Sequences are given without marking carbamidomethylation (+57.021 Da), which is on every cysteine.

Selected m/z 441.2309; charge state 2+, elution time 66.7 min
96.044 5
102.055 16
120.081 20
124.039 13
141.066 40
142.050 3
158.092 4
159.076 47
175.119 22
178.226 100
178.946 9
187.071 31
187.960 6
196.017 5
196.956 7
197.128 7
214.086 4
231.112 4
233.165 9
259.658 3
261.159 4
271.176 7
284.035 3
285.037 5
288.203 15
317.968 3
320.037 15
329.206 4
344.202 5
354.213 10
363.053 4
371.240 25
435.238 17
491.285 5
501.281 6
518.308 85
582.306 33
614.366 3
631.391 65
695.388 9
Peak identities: imm(E) at 102.055, imm(F) at 120.081, y1-NH3 at 158.092, a2 at 159.076, y1 at 175.119, b2 at 187.071, y2-NH3 at 271.176, y2 at 288.203, y3-CH4SO at 371.240, y3 at 435.238, y4-CH4SO at 518.308, y4 at 582.306, y5-CH4SO at 631.391, y5 at 695.388
Plausible peptides: {"GELFM[Oxidation]LR": 0.99}
Chemical formula: C39H64N10O11S | Theoretical neutral mass: 880.4477 Da | Precursor mass error: -0.5 ppm | Explained intensity: 59% | Bonds covered: 5 of 6 | Order not fixed by the main ion series: G1-E2

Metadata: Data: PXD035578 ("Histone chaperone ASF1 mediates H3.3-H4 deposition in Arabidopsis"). Species sampled: Arabidopsis thaliana. Recorded for this sample: strain: Col-0; method: IP-MS, 140 min gradient, Orbitrap. Enzymatic digestion was performed using trypsin. Precursors were fragmented using HCD.